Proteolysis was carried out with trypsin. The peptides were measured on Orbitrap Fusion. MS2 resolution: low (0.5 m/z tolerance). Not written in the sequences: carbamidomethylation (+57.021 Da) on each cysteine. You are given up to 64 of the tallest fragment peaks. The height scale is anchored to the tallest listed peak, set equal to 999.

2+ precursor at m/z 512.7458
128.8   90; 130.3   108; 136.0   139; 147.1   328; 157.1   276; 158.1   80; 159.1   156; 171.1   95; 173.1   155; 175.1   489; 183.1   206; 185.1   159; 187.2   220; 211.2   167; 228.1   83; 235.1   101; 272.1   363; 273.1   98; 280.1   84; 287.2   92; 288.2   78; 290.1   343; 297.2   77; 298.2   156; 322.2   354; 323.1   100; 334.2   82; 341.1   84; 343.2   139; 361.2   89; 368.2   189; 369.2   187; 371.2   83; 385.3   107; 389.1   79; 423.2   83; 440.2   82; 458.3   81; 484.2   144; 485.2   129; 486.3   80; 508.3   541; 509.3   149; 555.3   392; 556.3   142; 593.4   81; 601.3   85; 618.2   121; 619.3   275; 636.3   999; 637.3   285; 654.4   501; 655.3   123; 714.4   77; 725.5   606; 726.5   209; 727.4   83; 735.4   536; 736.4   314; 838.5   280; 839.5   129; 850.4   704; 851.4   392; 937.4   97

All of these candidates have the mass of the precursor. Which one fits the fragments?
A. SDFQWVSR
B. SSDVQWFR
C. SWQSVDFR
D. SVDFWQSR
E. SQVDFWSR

B, peptide SSDVQWFR. Matched b and y ions: 4 for A, 10 for B, 4 for C, 6 for D and 4 for E.

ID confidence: 0.99
Fragment matches: 147.1: a2 | 157.1: y1-H2O or b2-H2O | 159.1: imm. W | 175.1: y1 or b2 | 272.1: b3-H2O | 290.1: b3 | 322.2: y2 | 361.2: a4 | 368.2: y5(2+) | 371.2: b4-H2O | 389.1: b4 | 508.3: y3 | 509.3: y3 isotope | 619.3: y4-NH3 | 636.3: y4 | 637.3: y4 isotope | 735.4: y5 | 736.4: y5 isotope | 850.4: y6 | 851.4: y6 isotope | 937.4: y7